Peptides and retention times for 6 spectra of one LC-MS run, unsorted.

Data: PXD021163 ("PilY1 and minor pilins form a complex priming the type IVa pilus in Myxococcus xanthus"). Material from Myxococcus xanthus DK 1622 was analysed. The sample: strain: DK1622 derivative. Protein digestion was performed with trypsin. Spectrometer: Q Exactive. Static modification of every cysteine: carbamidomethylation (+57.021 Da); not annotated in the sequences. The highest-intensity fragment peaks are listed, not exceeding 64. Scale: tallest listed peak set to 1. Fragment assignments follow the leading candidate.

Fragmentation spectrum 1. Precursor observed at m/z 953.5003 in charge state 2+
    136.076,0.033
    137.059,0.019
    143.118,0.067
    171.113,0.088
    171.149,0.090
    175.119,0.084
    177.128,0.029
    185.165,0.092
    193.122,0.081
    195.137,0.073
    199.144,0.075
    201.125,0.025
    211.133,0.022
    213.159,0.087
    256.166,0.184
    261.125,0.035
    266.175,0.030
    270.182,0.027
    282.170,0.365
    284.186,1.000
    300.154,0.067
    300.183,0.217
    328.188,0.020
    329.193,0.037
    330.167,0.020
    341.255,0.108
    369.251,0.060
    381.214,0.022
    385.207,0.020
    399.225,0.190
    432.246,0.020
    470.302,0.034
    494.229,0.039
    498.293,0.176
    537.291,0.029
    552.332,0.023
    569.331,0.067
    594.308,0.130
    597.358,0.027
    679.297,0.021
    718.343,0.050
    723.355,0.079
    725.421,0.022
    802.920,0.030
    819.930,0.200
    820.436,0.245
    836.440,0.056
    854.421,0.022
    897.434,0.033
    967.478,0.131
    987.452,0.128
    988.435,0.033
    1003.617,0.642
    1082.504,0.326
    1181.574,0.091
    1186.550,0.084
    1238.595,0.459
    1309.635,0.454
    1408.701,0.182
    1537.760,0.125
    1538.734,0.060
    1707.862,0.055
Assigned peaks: 171.15 [a2], 175.12 [y1], 199.14 [b2], 256.17 [b3], 270.18 [int VGL], 300.15 [int GLE], 329.19 [y3], 341.26 [a4], 369.25 [b4], 399.23 [int VGLE], 498.29 [b5], 537.29 [y5], 594.31 [y6], 597.36 [b6], 723.36 [y7], 725.42 [b8], 836.44 [y8], 854.42 [y17²⁺], 967.48 [y9], 1082.50 [y10], 1181.57 [y11], 1238.60 [y12], 1309.64 [y13], 1408.70 [y14], 1537.76 [y15], 1707.86 [y17]
Peptide call: VVGLEVAGVDMLEGHAGPR
ID confidence: 99%
Retention time: 49.3 min

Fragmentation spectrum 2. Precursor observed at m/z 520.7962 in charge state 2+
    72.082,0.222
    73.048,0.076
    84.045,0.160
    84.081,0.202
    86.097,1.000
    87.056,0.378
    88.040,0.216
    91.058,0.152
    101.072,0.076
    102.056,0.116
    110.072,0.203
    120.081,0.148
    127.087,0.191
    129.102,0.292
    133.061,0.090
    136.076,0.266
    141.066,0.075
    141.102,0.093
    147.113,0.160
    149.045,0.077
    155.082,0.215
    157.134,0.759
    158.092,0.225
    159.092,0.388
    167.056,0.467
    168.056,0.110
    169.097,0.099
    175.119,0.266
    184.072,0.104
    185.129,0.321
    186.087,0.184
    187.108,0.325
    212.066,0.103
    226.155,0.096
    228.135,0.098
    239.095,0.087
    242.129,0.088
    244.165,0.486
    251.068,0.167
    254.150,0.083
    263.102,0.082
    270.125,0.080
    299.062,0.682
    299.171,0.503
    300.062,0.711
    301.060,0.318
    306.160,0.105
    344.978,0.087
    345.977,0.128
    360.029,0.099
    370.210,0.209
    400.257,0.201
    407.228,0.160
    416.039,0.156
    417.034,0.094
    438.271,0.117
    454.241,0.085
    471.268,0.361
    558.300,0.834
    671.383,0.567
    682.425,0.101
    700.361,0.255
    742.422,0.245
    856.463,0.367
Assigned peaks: 84.05 [imm(Q-NH3)], 86.10 [imm(L/I)], 87.06 [imm(N)], 101.07 [imm(Q)], 157.13 [a2], 158.09 [y1-NH3], 175.12 [y1], 185.13 [b2], 299.17 [b3], 370.21 [b4], 454.24 [y4-NH3], 471.27 [y4], 558.30 [y5], 671.38 [y6], 742.42 [y7], 856.46 [y8]
Peptide call: ALNALSPAQR
ID confidence: 99%
Retention time: 19.8 min

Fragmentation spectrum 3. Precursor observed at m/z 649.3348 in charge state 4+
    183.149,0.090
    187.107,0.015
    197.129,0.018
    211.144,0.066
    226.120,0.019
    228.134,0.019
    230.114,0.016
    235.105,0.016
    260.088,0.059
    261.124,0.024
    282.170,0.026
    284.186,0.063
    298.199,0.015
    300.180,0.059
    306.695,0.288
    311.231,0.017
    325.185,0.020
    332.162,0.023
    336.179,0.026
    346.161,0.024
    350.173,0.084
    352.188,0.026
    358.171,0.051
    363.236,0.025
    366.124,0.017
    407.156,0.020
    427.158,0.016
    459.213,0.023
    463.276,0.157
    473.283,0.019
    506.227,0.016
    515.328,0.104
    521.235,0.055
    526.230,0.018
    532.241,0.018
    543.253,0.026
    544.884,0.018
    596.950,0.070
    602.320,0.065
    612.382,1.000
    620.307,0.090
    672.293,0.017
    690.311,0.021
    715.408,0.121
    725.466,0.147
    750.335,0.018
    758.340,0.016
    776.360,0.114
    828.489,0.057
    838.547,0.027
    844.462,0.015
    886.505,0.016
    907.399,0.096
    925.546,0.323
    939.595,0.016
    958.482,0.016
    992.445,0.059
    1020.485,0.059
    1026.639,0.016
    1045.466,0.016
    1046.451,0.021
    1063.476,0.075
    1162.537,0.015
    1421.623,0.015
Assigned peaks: 183.15 [int IP-CO], 187.11 [int VS], 211.14 [int IP], 226.12 [int PGA], 228.13 [int GAV], 230.11 [b3], 235.11 [int FS], 260.09 [int SGD], 306.70 [y6²⁺], 325.19 [int PGAV], 358.17 [b4], 363.24 [y7²⁺], 407.16 [int SGDF], 515.33 [y5], 521.24 [b5], 612.38 [y6], 620.31 [b6], 725.47 [y7], 838.55 [y8], 939.60 [y9], 992.45 [b11], 1026.64 [y10], 1045.47 [b12-H2O], 1046.45 [b12-NH3], 1063.48 [b12], 1162.54 [b13], 1421.62 [b16]
Peptide call: TGAQYVGNSGGAVSGDFSTLIPGAVLR
ID confidence: 99%
Likely co-fragmented peptide: KVSSMQDMIPLLEQVAR (3+, m/z 649.01): 473.28 [y4], 715.41 [y6], 776.36 [b7], 828.49 [y7], 907.40 [b8], 925.55 [y8], 1020.49 [b9]
Retention time: 59.7 min

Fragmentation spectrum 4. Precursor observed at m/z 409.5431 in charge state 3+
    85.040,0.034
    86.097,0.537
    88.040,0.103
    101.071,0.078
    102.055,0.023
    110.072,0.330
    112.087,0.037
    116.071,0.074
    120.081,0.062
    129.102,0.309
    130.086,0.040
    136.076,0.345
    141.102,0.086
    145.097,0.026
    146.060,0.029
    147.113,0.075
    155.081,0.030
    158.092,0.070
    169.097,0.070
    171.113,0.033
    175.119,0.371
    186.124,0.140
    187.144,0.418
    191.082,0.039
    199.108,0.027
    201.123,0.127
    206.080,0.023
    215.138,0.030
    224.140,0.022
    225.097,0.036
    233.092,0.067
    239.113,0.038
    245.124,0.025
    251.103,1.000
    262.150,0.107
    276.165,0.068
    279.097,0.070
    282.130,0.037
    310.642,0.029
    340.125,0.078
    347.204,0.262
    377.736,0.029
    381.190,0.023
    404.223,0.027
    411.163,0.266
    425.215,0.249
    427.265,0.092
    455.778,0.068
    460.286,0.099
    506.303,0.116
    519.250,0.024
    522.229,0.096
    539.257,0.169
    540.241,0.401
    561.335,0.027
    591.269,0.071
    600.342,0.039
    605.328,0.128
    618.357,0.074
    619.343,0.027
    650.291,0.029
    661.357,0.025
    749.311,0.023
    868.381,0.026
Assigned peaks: 86.10 [imm(L/I)], 88.04 [imm(D)], 110.07 [imm(H)], 112.09 [imm(R-NH3)], 158.09 [y1-NH3], 175.12 [y1], 225.10 [b2], 276.17 [y2], 340.13 [b3], 347.20 [y3], 411.16 [b4], 460.29 [y4], 561.34 [y5], 600.34 [y6-H2O], 618.36 [y6], 749.31 [b8-H2O]
Peptide call: HSDAPTGTIATR
ID confidence: 99%
Retention time: 8.4 min

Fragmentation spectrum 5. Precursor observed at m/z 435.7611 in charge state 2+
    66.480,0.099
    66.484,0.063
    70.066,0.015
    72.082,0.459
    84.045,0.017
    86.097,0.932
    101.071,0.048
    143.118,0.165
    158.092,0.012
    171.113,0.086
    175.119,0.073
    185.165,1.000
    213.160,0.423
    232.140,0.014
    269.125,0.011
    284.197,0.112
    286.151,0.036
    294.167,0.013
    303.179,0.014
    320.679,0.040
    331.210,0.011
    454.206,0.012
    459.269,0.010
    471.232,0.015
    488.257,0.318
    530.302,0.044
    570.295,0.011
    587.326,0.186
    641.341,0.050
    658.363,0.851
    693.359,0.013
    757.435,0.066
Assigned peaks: 72.08 [imm(V)], 84.05 [imm(Q-NH3)], 86.10 [imm(L/I)], 101.07 [imm(Q)], 143.12 [int VA-CO], 158.09 [y1-NH3], 171.11 [int VA], 175.12 [y1], 185.17 [a2], 213.16 [b2], 284.20 [b3], 286.15 [y2-NH3], 294.17 [y5²⁺], 303.18 [y2], 471.23 [y4-NH3], 488.26 [y4], 570.30 [y5-NH3], 587.33 [y5], 641.34 [y6-NH3], 658.36 [y6], 757.44 [y7]
Peptide call: LVAVGQQR
ID confidence: 99%
Retention time: 11.6 min

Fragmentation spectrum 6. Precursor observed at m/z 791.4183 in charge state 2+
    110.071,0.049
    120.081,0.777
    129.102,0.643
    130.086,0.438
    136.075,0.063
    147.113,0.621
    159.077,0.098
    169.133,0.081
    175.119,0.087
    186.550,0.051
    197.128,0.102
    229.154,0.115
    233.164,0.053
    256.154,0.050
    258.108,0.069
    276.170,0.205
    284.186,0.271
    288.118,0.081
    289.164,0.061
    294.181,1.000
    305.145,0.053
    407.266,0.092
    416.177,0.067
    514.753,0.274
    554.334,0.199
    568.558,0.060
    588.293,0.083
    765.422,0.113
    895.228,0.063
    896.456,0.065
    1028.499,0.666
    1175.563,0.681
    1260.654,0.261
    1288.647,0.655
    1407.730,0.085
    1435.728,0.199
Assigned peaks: 120.08 [imm(F)], 129.10 [y1-H2O], 130.09 [y1-NH3], 147.11 [y1], 159.08 [b2], 258.11 [int EQ], 276.17 [y2-H2O], 288.12 [b3], 294.18 [y2], 407.27 [y3], 416.18 [b4], 514.75 [b9²⁺], 554.33 [y4], 588.29 [b10²⁺], 765.42 [y6-NH3], 896.46 [b8-NH3], 1028.50 [b9], 1175.56 [b10], 1260.65 [a11], 1288.65 [b11], 1407.73 [a12], 1435.73 [b12]
Peptide call: TGEQIDRLDFIFK
ID confidence: 99%
Retention time: 49.9 min